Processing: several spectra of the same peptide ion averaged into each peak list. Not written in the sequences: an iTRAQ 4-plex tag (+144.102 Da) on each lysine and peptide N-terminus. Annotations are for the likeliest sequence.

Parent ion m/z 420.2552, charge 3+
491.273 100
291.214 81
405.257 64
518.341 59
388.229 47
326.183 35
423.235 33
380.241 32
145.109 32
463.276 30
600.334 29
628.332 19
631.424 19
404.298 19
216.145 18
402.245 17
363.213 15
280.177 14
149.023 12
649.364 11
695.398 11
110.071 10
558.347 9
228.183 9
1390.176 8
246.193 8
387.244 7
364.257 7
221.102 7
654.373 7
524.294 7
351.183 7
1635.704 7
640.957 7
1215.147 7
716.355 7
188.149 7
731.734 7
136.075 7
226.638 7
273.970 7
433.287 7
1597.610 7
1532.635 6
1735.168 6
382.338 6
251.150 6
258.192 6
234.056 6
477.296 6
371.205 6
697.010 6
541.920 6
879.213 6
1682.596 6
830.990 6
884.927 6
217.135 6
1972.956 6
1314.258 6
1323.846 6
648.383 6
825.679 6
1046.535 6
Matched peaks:
mz,ion
291.214,y1 +K
405.257,y2 +N
518.341,y3 +I
631.424,y4 +L
216.145,b1 +A
363.213,b2 +F
491.273,b3 +Q
628.332,b4 +H
387.244,y2-18
388.229,y2-17
188.149,a1
463.276,a3
600.334,a4
251.150,internal HL
110.071,Imm-H
145.109,cleaved tag
Candidate sequences:
1) AFQHLINK: 99%
PTMs: only the fixed ones | Molecular formula: C53[13C]6H95N15[15N]2O13 | Backbone bonds with an ion: 7 of 7

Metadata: Sample from Plasmodium falciparum. Note that fragmentation was by HCD.